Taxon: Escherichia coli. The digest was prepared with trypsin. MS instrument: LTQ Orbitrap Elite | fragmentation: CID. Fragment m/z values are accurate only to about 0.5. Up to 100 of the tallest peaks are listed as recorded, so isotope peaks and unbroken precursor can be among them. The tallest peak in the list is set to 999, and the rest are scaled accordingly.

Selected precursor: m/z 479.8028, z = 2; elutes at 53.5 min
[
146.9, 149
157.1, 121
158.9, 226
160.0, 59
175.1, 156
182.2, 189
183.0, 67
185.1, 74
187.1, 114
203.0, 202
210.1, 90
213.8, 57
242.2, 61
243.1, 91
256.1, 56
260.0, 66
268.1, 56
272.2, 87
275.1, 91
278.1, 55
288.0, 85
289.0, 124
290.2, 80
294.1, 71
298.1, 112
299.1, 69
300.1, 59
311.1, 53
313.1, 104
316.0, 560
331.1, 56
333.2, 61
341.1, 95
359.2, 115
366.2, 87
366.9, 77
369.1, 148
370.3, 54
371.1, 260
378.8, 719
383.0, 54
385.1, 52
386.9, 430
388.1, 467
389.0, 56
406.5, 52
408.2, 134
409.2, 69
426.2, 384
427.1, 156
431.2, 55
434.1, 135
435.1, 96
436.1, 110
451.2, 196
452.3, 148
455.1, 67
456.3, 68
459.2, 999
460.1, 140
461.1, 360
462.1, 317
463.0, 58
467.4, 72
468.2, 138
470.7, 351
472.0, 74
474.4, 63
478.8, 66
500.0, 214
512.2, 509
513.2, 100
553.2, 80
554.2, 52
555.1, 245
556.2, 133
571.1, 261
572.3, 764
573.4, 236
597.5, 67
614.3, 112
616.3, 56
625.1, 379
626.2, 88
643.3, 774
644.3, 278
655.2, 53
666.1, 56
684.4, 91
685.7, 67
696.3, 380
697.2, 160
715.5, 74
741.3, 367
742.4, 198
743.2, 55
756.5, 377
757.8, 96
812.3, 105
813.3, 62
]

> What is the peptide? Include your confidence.
SDLALALKK
ID confidence: near certain
Other possibilities: none

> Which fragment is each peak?
459.2 is y4+; 643.3 is y6+; 572.3 is y5+; 378.8 is y7++; 316.0 is b3+; 388.1 is y3+; 386.9 is b4+; 756.5 is y7+; 470.7 is prec-H2O++; 644.3 is y6+ 13C; 571.1 is b6+; 371.1 is y3-NH3+; 573.4 is y5+ 13C; 500.0 is b5+; 203.0 is b2+; 146.9 is y1+; 369.1 is b4-H2O+; 460.1 is y4+ 13C; 298.1 is b3-H2O+; 812.3 is b8+; 275.1 is y2+; 684.4 is b7+; 288.0 is a3+; 553.2 is b6-H2O+; 813.3 is b8+ 13C; 389.0 is y3+ 13C; 370.3 is b4-H2O+ 13C

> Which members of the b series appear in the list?
b2, b3, b4, b5, b6, b7 and b8.

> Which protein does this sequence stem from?
Galactose-1-phosphate uridylyltransferase (galT, P09148), residues 253 to 261.